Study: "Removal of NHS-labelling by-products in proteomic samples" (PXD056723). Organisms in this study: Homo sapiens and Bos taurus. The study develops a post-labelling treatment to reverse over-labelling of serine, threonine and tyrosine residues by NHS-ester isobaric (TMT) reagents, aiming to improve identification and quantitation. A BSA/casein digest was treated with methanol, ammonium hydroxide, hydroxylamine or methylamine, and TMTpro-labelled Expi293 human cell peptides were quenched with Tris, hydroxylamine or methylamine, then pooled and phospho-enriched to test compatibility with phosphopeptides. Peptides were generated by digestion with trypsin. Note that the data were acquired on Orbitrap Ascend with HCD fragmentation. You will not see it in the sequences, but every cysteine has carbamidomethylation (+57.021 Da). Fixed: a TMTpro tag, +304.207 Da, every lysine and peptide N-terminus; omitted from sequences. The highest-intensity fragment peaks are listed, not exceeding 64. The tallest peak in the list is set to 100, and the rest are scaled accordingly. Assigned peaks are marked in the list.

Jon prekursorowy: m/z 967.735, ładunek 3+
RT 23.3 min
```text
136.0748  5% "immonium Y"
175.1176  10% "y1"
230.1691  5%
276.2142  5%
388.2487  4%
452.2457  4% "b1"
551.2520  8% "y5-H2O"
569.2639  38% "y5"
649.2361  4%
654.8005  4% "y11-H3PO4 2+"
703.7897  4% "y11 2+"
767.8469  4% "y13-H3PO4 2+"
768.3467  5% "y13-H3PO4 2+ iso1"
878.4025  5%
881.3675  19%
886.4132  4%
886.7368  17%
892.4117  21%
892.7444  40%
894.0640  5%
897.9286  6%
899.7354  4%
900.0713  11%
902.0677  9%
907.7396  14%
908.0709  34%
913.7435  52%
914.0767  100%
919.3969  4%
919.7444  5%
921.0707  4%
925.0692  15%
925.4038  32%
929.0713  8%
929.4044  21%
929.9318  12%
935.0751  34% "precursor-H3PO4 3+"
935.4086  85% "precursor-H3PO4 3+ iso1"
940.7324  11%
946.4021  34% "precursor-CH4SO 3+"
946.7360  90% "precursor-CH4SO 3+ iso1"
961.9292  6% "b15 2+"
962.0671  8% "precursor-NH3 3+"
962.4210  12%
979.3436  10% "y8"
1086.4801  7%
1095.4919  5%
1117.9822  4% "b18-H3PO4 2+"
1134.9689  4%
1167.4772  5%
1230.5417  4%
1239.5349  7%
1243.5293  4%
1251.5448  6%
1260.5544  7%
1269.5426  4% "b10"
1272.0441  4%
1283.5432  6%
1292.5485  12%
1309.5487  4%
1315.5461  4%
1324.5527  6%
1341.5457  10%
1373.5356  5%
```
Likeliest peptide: M(+15.99)GPSGGEGM(+15.99)EPERRDS(+79.97)QDGSSYR (0.85)
Formula: C105[13C]7H179N34[15N]2O48PS2 | Theoretical neutral mass: 2900.2027 Da | Explained intensity: 38% | Bond coverage: 6 of 22 | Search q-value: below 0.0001 | Order taken from the database: G2-E10, P11-E12, R13-D15, S16-D18, G19-Y22